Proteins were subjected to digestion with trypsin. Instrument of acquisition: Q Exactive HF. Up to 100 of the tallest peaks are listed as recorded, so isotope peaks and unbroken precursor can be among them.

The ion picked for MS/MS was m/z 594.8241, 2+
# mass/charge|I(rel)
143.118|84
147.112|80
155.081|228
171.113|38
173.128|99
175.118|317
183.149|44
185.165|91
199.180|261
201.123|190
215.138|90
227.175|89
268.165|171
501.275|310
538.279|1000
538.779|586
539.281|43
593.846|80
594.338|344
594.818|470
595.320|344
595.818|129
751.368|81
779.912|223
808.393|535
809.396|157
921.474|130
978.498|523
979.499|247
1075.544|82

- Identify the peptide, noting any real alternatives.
  - IPGLGSYPQTR (confidence 0.99)

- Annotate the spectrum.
  143.12 [GL-CO internal] | 155.08 [PG internal] | 171.11 [GL internal] | 175.12 [y1] | 183.15 [a2] | 268.17 [b3] | 501.28 [y4] | 538.28 [y10++] | 538.78 [y10++ iso1] | 539.28 [y10++ iso2] | 594.82 [precursor++] | 595.32 [precursor++ iso1] | 595.82 [precursor++ iso2] | 751.37 [y6] | 808.39 [y7] | 809.40 [y7 iso1] | 921.47 [y8] | 978.50 [y9] | 979.50 [y9 iso1] | 1075.54 [y10]

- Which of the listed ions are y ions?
  y1, y4, y6, y7, y8, y9 and y10.

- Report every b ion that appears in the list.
  b3.

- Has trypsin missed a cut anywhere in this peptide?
  No missed cleavages.